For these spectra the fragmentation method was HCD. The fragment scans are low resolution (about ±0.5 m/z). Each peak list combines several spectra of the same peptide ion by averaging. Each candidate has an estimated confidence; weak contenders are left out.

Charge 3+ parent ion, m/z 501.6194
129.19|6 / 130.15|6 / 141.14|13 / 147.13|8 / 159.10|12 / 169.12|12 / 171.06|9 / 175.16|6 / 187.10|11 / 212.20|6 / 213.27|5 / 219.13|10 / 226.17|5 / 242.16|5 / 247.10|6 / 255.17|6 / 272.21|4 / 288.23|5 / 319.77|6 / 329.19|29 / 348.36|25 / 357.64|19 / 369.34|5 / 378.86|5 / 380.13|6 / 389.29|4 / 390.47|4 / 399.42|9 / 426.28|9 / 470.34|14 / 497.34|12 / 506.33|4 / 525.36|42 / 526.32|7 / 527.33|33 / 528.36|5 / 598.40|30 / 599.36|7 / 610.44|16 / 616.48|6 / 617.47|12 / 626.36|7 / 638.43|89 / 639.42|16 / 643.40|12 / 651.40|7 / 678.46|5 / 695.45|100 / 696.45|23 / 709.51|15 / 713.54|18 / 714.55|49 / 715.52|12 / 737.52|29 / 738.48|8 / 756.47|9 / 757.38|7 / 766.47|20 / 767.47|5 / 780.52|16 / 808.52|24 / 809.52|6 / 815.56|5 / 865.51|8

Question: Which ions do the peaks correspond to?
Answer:
* 175.16 = y1
* 272.21 = y2
* 470.34 = y4
* 527.33 = y5
* 598.40 = y6
* 695.45 = y7
* 348.36 = y7(2+)
* 766.47 = y8
* 865.51 = y9
* 329.19 = b3
* 426.28 = b4
* 525.36 = b5
* 638.43 = b6
* 319.77 = b6(2+)
* 737.52 = b7
* 369.34 = b7(2+)
* 808.52 = b8
* 616.48 = b13(2+)
* 678.46 = y7-17
* 129.19 = a1
* 497.34 = a5
* 610.44 = a6
* 526.32 = b5 M+1
* 528.36 = y5 M+1
* 599.36 = y6 M+1
* 639.42 = b6 M+1
* 696.45 = y7 M+1
* 738.48 = b7 M+1
* 767.47 = y8 M+1
* 809.52 = b8 M+1

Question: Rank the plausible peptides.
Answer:
1) RGDPVLVAPAGPTPR, probability 0.99